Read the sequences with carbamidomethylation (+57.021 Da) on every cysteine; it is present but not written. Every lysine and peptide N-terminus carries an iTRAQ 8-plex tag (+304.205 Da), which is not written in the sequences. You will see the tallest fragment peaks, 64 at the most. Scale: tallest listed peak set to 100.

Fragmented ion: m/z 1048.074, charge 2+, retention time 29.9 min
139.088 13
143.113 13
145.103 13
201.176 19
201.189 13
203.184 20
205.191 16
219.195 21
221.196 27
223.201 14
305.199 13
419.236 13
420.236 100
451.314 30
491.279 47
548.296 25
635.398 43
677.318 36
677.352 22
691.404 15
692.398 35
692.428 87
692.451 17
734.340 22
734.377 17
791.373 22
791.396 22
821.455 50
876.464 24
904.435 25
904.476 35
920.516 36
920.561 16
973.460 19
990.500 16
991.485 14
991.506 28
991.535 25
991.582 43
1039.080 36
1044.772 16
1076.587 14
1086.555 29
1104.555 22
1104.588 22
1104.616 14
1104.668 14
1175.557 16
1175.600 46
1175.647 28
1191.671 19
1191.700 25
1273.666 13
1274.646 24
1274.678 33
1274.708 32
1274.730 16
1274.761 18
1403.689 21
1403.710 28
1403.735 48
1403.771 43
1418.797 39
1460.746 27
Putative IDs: {"DAGEGGLSLAVEGPSK": 0.99}
Monoisotopic mass: 2094.1418 Da | Intensity explained: 51% | From protein: Calponin-homology (CH) domain-containing protein (FLNC, A0ABI7X0H7) | Position in protein: 1902-1917 | Precursor neutral mass: 2094.133 Da
Annotation: 420.236 b1, 451.314 y1, 491.279 b2, 548.296 b3, 635.398 y3, 677.352 b4, 692.428 y4, 791.373 b6, 821.455 y5, 904.476 b7, 991.506 b8, 991.582 y7, 1039.080 precursor-H2O²⁺, 1076.587 a9, 1086.555 b9-H2O, 1104.588 b9, 1104.668 y8, 1175.600 b10, 1191.700 y9, 1274.678 b11, 1403.735 b12, 1418.797 y12, 1460.746 b13

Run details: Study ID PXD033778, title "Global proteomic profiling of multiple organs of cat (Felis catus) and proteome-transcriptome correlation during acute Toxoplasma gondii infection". This sample is of Felis catus origin. Conditions of this sample: time: 7 days post-infection. Protease: trypsin. Acquisition was done on TripleTOF 5600.